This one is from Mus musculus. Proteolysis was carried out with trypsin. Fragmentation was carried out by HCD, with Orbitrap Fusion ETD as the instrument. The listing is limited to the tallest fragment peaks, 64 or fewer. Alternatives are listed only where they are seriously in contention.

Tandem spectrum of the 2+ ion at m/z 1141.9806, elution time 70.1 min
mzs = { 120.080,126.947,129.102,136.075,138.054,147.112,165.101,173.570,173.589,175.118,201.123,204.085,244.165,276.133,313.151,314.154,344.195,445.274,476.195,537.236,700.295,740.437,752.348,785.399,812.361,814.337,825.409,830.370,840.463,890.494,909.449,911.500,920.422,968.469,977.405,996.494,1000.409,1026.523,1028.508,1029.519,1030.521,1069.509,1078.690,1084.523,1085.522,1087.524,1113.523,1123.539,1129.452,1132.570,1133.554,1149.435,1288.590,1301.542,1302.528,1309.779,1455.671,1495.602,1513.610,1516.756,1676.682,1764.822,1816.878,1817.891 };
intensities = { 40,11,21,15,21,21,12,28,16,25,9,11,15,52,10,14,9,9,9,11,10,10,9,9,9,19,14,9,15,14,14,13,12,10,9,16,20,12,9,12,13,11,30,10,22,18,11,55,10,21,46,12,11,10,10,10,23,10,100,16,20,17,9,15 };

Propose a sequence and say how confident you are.
* FQMSLYPDATEGENYGDMSK (firm)

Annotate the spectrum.
120.080 immonium F, 129.102 y1-H2O, 136.075 immonium Y, 147.112 y1, 276.133 b2, 476.195 b4-H2O, 537.236 y5, 700.295 y6, 752.348 b6-H2O, 814.337 y7, 1000.409 y9, 1129.452 y10, 1301.542 y12, 1495.602 y14-H2O, 1513.610 y14, 1676.682 y15

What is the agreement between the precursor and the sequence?
The theoretical m/z is 1141.9827, which gives an error of -1.8 ppm.

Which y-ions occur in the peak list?
y1, y5, y6, y7, y9, y10, y12, y14 and y15.